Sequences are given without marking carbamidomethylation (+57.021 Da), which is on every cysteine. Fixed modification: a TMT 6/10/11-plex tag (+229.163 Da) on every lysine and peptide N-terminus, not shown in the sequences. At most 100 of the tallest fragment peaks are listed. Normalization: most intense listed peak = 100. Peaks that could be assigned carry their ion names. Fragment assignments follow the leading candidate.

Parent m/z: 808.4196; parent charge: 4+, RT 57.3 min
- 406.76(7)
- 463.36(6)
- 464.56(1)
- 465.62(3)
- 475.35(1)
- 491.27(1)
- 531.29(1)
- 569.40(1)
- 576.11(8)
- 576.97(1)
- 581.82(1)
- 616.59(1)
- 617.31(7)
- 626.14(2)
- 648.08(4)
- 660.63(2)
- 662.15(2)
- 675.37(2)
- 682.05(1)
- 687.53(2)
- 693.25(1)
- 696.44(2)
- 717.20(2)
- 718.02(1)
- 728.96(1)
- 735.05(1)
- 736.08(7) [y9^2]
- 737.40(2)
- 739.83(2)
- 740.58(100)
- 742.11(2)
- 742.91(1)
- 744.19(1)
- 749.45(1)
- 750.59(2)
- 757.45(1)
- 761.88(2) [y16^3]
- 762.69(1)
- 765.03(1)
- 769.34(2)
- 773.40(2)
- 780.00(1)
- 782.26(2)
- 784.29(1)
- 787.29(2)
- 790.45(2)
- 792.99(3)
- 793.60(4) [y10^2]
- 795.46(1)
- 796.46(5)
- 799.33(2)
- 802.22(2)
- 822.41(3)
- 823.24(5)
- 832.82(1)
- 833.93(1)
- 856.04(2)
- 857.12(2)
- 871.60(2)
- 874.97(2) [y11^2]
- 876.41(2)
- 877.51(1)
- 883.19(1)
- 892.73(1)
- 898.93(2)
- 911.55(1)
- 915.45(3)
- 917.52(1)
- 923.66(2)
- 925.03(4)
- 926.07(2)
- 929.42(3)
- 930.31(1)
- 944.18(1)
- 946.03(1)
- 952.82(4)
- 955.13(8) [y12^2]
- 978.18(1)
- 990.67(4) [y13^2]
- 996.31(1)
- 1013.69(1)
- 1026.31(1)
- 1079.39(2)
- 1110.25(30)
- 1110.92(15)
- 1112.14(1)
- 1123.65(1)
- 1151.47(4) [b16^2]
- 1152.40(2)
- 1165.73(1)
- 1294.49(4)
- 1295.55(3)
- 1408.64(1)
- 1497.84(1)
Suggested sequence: VPCNFTMTAACYDPSKPQTQVK, 90%
Modified residues: only the fixed ones; Precursor error: -1.5 ppm; Share of listed intensity explained: 9%; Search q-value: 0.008; Protein: Lariat debranching enzyme (Dbr1, Q923B1); Protein positions: 337-358; Species: Mus musculus; Order not fixed by the main ion series: V1-T6, M7-A9, P14-K16, P17-K22

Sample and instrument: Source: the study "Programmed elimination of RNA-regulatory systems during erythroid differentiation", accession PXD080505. Organisms in this study: Homo sapiens and Mus musculus. The sample was digested using trypsin. Precursor fragmentation: CID. Fragment tolerance: 0.5 m/z.